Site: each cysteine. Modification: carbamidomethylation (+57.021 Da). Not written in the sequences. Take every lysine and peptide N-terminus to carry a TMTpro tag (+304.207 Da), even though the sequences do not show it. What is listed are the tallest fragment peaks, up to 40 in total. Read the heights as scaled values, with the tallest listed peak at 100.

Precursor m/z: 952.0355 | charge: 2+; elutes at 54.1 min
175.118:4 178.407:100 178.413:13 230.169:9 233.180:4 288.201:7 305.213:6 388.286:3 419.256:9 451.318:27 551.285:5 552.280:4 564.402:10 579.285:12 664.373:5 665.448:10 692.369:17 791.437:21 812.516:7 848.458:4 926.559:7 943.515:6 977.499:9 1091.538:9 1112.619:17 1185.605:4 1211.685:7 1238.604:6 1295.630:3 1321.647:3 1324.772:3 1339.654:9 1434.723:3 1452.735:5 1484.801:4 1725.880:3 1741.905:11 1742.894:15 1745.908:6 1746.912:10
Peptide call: NCLVGENFTIK (0.99)
PTMs: only the fixed ones
Chemical formula: C72[13C]14H141N17[15N]4O24S
Calculated mass: 1902.0530 Da
Bonds covered: 10 of 10
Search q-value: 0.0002
Taxon: Homo sapiens
Order not shown by the fragments: none
Assigned peaks: 305.213 intact tag, 419.256 b1, 451.318 y1, 551.285 a2, 564.402 y2, 579.285 b2, 664.373 a3, 665.448 y3, 692.369 b3, 791.437 b4, 812.516 y4, 848.458 b5, 926.559 y5, 943.515 prec-NH3^2, 977.499 b6, 1091.538 b7, 1112.619 y7, 1211.685 y8, 1238.604 b8, 1321.647 b9-H2O, 1324.772 y9, 1339.654 b9, 1434.723 b10-H2O, 1452.735 b10, 1484.801 y10

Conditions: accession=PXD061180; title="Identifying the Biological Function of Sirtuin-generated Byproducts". The sample material stems from Homo sapiens. Experimental condition: strain: HCT116; material: cell lysate; extract: soluble fraction after 48-58 °C heat gradient; multiplexed treatments: water control, O-acetyl-ADP-ribose, ADP-ribose, nicotinamide, NAD, AMP (1 mM each). Digestion: trypsin. Spectra were recorded on Orbitrap Fusion Lumos using HCD fragmentation.